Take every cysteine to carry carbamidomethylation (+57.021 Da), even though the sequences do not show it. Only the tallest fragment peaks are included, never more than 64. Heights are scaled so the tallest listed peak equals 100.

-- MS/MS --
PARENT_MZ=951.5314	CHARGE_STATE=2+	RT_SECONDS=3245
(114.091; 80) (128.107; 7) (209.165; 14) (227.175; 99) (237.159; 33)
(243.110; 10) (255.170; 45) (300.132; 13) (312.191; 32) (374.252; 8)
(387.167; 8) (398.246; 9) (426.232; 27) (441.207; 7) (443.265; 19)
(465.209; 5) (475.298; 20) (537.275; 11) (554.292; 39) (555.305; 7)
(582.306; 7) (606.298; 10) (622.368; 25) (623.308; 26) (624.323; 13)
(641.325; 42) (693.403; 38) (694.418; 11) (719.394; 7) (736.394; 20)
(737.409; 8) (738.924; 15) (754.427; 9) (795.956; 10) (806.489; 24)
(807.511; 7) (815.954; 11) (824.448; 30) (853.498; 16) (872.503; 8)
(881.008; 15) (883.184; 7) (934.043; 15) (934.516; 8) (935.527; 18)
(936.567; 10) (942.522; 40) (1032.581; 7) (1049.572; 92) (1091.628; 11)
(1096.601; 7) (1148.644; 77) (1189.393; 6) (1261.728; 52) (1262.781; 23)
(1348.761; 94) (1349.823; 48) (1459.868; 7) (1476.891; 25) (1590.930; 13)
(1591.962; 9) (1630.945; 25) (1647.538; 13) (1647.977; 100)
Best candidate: (+42.01)-VIGNQSLVNELAFTARK (0.99)
Mods: acetylation on the N-terminus | Calculated monoisotopic mass: 1901.0371 Da | Matched intensity: 65% | From protein: Delta(3,5)-Delta(2,4)-dienoyl-CoA isomerase, mitochondrial (ECH1, Q13011) | Location: 215-231 | Protein's organism: Homo sapiens | Residues the ladder does not order: V1-I2, A15-K17
Annotated peaks: 114.091 = a1 | 227.175 = a2 | 237.159 = b2-H2O | 243.110 = int. NQ | 255.170 = b2 | 300.132 = int. GNQ | 312.191 = b3 | 374.252 = y3 | 426.232 = b4 | 475.298 = y4 | 537.275 = b5-NH3 | 554.292 = b5 | 622.368 = y5 | 623.308 = b6-H2O | 641.325 = b6 | 693.403 = y6 | 736.394 = b7-H2O | 738.924 = y13^2 | 806.489 = y7 | 824.448 = y15^2 | 935.527 = y8 | 942.522 = prec-H2O^2 | 1049.572 = y9 | 1148.644 = y10 | 1261.728 = y11 | 1348.761 = y12

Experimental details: The sample was obtained from Homo sapiens. The proteins had been digested by trypsin. Dissociation method: HCD.